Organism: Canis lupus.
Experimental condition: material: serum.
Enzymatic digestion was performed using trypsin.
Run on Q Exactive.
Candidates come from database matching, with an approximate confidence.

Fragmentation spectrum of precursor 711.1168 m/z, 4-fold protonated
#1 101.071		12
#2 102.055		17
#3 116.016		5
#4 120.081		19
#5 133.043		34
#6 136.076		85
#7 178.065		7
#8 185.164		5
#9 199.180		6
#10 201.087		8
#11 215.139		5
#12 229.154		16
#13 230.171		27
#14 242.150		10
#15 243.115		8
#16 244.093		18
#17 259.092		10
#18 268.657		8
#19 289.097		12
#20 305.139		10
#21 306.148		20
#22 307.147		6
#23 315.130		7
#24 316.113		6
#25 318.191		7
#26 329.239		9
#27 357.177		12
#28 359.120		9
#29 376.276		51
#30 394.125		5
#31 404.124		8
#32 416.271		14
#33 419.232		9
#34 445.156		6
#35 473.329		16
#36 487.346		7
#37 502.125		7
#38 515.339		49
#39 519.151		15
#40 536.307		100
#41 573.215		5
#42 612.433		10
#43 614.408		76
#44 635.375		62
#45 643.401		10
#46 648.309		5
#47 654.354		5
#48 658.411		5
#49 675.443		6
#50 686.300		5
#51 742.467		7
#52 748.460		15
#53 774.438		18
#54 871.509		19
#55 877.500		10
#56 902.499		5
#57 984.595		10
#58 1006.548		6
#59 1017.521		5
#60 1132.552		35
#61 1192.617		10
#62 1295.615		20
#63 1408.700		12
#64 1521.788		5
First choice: (+229.16)-VSVVC(+57.02)QDDYIIQDAEEIVC(+57.02)K(+229.16), 0.99
Modified residues: a TMT 6/10/11-plex tag on the N-terminus, carbamidomethylation on C5, carbamidomethylation on C19 and a TMT 6/10/11-plex tag on K20; Error: +1.4 ppm; Source protein: Complement factor H (CFH, A0A8C0S2A6); Protein positions: 831-850; Protein's organism: Canis lupus; Measured neutral mass: 2840.438 Da; Order not shown by the fragments: D13-A14
Peak annotations:
101.071 immonium Q
102.055 immonium E
133.043 immonium C(cam)
136.076 immonium Y
201.087 int(AE)
230.171 tag ion
242.150 int(IQ)
244.093 int(QD)
259.092 int(EE)
268.657 y(2)++
289.097 int(C(+57.02)Q)
315.130 int(QDA)
316.113 int(DAE)
318.191 y(3)++
329.239 b(1)
357.177 int(IQD)
359.120 int(QDD)
376.276 y(1)
394.125 int(DDY)
404.124 int(C(+57.02)QD)
416.271 b(2)
445.156 int(DAEE)
487.346 a(3)
515.339 b(3)
519.151 int(C(+57.02)QDD)
536.307 y(2)
614.408 b(4)
635.375 y(3)
748.460 y(4)
774.438 b(5)
877.500 y(5)
902.499 b(6)
1006.548 y(6)
1017.521 b(7)
1132.552 b(8)
1192.617 y(8)
1295.615 b(9)
1408.700 b(10)
1521.788 b(11)